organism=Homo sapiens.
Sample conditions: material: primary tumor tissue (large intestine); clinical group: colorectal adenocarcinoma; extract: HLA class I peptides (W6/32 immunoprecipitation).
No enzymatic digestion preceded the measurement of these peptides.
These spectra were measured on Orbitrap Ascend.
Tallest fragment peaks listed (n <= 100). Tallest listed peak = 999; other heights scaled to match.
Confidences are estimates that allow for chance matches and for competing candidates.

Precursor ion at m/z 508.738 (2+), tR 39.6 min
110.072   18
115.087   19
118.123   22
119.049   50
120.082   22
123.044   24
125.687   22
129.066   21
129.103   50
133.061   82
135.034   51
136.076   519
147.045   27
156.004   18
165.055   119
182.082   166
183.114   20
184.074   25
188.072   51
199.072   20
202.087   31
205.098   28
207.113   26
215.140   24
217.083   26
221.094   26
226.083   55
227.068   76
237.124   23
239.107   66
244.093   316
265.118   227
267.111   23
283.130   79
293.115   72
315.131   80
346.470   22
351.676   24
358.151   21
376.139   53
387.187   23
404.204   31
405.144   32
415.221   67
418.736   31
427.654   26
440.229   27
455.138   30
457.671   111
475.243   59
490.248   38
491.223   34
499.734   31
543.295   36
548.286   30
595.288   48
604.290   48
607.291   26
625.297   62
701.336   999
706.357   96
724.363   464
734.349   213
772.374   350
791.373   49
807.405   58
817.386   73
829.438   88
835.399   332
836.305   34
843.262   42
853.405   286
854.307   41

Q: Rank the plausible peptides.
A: YEVRGETY [99%]

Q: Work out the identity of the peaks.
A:
182.082	y1
283.130	y2
625.297	y5
724.363	y6
853.405	y7
293.115	b2
548.286	b4
734.349	b6
835.399	b7
607.291	y5-H2O
706.357	y6-H2O
817.386	b7-H2O
265.118	a2
807.405	a7
499.734	prec-H2O++
136.076	imm. Y

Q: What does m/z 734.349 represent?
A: The peak at m/z 734.349 belongs to b6, i.e. the first 6 residues (YEVRGE), charge 1+.

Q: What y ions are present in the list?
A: y1, y2, y5, y6 and y7.